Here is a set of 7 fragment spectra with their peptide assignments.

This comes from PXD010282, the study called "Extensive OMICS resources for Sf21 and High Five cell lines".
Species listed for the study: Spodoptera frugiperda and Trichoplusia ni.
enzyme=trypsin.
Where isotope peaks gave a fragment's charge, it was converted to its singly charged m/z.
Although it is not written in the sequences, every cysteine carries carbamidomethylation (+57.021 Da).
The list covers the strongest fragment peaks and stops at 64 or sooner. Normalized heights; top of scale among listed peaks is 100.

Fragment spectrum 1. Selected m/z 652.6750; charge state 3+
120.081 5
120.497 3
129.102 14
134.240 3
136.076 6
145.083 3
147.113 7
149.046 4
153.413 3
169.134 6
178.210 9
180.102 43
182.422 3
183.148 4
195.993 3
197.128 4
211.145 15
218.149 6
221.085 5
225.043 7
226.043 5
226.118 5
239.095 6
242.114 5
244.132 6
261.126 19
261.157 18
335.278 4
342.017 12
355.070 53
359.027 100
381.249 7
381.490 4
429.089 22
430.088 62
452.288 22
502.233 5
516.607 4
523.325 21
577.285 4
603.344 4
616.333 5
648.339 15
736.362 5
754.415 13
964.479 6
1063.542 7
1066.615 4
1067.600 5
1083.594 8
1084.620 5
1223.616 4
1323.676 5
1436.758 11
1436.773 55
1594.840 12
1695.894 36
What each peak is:
* 147.113 = y1
* 261.157 = y2
* 1436.773 = y13
* 754.415 = y14 2+
* 1594.840 = y15
* 261.126 = b2
* 1695.894 = b16
* 129.102 = y1-H2O
* 244.132 = y2-NH3
* 197.128 = b2-CH4SO
* 502.233 = b5-H2O
Sequences that fit:
1) LM(+15.99)TSAPSSVDHIIDVINK (prob. 0.90)
Modified residues: oxidation on M2
Bond coverage: 6 of 17

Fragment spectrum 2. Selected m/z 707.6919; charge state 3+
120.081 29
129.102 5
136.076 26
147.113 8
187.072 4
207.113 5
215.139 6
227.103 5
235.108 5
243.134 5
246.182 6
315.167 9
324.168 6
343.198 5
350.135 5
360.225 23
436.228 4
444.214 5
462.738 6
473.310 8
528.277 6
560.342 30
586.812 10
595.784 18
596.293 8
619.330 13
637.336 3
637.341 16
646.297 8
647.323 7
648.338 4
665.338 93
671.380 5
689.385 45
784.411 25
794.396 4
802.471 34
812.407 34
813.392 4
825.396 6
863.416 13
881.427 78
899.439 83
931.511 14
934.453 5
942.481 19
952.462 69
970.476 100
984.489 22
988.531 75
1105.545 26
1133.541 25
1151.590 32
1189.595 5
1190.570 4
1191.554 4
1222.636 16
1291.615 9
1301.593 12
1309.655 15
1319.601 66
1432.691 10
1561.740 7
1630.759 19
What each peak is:
* 147.113 = y1
* 246.182 = y2
* 360.225 = y3
* 473.310 = y4
* 560.342 = y5
* 689.385 = y6
* 802.471 = y7
* 931.511 = y8
* 988.531 = y9
* 1151.590 = y10
* 1222.636 = y11
* 1309.655 = y12
* 243.134 = b2
* 528.277 = b4
* 665.338 = b5
* 812.407 = b6
* 899.439 = b7
* 970.476 = b8
* 1133.541 = b9
* 1190.570 = b10
* 595.784 = b10 2+
* 1319.601 = b11
* 1432.691 = b12
* 1561.740 = b13
* 881.427 = b15 2+
* 129.102 = y1-H2O
* 343.198 = y3-NH3
* 671.380 = y6-H2O
* 647.323 = b5-H2O
* 324.168 = b5-H2O 2+
* 794.396 = b6-H2O
* 952.462 = b8-H2O
* 1301.593 = b11-H2O
* 1630.759 = b14-H2O
* 215.139 = a2
* 637.341 = a5
* 784.411 = a6
* 942.481 = a8
* 1105.545 = a9
* 1291.615 = a11
* 187.072 = int GE
* 207.113 = int FS-CO
* 235.108 = int FS
* 315.167 = int SIN
* 350.135 = int YGE
* 120.081 = F immonium
* 136.076 = Y immonium
Sequences that fit:
1) ELREHFSAYGEIESINVK (prob. 0.99)
Modified residues: none
Bond coverage: 15 of 17

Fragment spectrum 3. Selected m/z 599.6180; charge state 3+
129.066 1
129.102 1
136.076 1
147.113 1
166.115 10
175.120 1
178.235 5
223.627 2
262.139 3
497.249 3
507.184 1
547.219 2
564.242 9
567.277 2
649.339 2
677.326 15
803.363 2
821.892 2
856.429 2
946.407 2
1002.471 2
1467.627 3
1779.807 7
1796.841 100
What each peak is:
* 175.120 = y1
* 166.115 = y2 2+
* 223.627 = y3 2+
* 564.242 = b4
* 677.326 = b5
* 1002.471 = b8
* 547.219 = b4-NH3
* 803.363 = b13-NH3 2+
* 1796.841 = precursor
* 136.076 = Y immonium
Sequences that fit:
1) RYDELPPMYADDRR (prob. 0.90)
Modified residues: none
Bond coverage: 6 of 13

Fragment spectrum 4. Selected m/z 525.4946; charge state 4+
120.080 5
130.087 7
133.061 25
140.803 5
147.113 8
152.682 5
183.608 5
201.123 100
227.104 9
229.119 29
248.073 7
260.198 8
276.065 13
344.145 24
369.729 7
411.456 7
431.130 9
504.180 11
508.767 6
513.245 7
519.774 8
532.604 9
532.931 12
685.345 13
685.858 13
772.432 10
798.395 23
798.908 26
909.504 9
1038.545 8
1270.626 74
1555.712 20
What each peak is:
* 147.113 = y1
* 260.198 = y2
* 772.432 = y6
* 909.504 = y7
* 1038.545 = y8
* 519.774 = y8 2+
* 1270.626 = y10
* 685.345 = y11 2+
* 798.395 = y13 2+
* 532.604 = y13 3+
* 229.119 = b2
* 344.145 = b3
* 504.180 = b4
* 130.087 = y1-NH3
* 201.123 = a2
* 227.104 = int PE
* 248.073 = int DC-CO
* 276.065 = int DC
* 513.245 = int FEHV
* 120.080 = F immonium
Sequences that fit:
1) DLDCPEVTMEHFEHVLK (prob. 0.99)
Modified residues: only the fixed ones
Bond coverage: 10 of 16

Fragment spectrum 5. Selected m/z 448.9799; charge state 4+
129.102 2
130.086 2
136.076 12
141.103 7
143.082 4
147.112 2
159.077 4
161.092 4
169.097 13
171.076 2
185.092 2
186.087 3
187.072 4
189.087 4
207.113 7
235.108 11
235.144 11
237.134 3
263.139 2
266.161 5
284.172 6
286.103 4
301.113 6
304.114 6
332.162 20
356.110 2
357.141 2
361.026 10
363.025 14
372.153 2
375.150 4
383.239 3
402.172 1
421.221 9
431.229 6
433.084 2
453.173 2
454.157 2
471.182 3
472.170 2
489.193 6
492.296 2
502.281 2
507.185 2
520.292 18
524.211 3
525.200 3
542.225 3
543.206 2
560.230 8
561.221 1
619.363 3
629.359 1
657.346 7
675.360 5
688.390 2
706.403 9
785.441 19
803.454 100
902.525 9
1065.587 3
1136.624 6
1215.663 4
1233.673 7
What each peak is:
* 147.112 = y1
* 284.172 = y2
* 383.239 = y3
* 520.292 = y4
* 619.363 = y5
* 706.403 = y6
* 803.454 = y7
* 902.525 = y8
* 1065.587 = y9
* 1136.624 = y10
* 1233.673 = y11
* 189.087 = b2
* 304.114 = b3
* 375.150 = b4
* 489.193 = b5
* 560.230 = b6
* 129.102 = y1-H2O
* 130.086 = y1-NH3
* 266.161 = y2-H2O
* 688.390 = y6-H2O
* 785.441 = y7-H2O
* 1215.663 = y11-H2O
* 171.076 = b2-H2O
* 286.103 = b3-H2O
* 357.141 = b4-H2O
* 471.182 = b5-H2O
* 472.170 = b5-NH3
* 542.225 = b6-H2O
* 543.206 = b6-NH3
* 161.092 = a2
* 141.103 = int AP-CO
* 159.077 = int DA-CO
* 169.097 = int AP
* 185.092 = int PS
* 186.087 = int AN
* 187.072 = int DA
* 207.113 = int AY-CO
* 235.108 = int AY
* 235.144 = int YV-CO
* 237.134 = int VH
* 263.139 = int YV
* 301.113 = int DAN
* 332.162 = int PAY
* 372.153 = int DANA
* 421.221 = int PSVH
* 431.229 = int PAYV
* 657.346 = int PSVHVH
* 136.076 = Y immonium
Sequences that fit:
1) STDANAPAYVPSVHVHK (prob. 0.99)
Modified residues: none
Bond coverage: 15 of 16

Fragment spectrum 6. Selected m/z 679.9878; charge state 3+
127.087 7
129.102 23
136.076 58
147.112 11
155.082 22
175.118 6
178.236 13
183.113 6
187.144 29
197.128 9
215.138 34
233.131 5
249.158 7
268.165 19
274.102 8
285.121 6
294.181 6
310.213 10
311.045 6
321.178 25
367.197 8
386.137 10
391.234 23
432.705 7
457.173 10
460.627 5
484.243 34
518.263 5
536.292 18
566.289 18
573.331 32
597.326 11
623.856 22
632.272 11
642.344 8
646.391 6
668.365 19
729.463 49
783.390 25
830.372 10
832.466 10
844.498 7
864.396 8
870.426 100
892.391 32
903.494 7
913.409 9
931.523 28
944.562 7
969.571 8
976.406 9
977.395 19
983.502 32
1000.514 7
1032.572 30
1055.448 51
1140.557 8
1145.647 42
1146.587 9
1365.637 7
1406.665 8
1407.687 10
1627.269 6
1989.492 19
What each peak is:
* 147.112 = y1
* 321.178 = y3
* 484.243 = y4
* 597.326 = y5
* 668.365 = y6
* 783.390 = y7
* 870.426 = y8
* 983.502 = y9
* 1146.587 = y10
* 1406.665 = y12
* 632.272 = b5
* 892.391 = b7
* 1055.448 = b8
* 129.102 = y1-H2O
* 864.396 = a7
* 274.102 = int SDA
* 518.263 = int KEPY
* 136.076 = Y immonium
Sequences that fit:
1) VDCKEPYYLSDALYSSK (prob. 0.99)
Modified residues: only the fixed ones
Bond coverage: 10 of 16

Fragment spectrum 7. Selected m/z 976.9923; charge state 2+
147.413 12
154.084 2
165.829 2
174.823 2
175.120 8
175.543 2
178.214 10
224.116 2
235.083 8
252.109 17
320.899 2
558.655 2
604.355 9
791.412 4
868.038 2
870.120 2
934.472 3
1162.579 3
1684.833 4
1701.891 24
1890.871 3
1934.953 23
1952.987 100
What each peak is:
* 175.120 = y1
* 604.355 = y5
* 934.472 = y8
* 1162.579 = y10
* 1701.891 = y15
* 252.109 = b2
* 791.412 = b7
* 1684.833 = y15-NH3
* 235.083 = b2-NH3
* 224.116 = a2
* 1952.987 = precursor
Sequences that fit:
1) NHPLLTDLDNTDSVSRR (prob. 0.90)
Modified residues: none
Bond coverage: 5 of 16